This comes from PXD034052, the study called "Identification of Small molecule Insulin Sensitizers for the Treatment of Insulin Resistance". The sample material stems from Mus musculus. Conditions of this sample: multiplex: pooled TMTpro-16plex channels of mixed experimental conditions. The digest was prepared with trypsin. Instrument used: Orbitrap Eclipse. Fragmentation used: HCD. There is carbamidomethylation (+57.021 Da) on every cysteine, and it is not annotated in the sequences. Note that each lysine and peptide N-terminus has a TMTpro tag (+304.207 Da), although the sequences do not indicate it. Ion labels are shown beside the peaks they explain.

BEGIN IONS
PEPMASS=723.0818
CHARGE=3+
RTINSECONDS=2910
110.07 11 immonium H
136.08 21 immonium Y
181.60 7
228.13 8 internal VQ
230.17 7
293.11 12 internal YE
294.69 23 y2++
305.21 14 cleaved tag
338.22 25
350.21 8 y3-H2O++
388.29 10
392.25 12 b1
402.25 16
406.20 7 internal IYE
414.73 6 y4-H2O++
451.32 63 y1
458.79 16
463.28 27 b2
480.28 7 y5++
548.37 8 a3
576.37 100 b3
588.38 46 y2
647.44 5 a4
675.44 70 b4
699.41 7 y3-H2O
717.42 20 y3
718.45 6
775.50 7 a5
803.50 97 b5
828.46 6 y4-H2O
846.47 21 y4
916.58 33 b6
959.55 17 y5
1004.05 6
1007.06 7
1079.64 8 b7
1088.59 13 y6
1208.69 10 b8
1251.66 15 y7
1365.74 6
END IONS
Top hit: SALVQIYELEEHK
Posterior probability: 99%
PTMs: only the fixed ones; Chemical formula: C86[13C]14H161N19[15N]4O29; Error: +2.5 ppm; Backbone bonds with an ion: 12 of 12; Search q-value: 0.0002; Protein: 5'-AMP-activated protein kinase subunit gamma-1 (Prkag1, O54950); Location: 100-112; Organism: Mus musculus; Observed mass: 2166.224 Da; Residues whose order the peaks leave open: none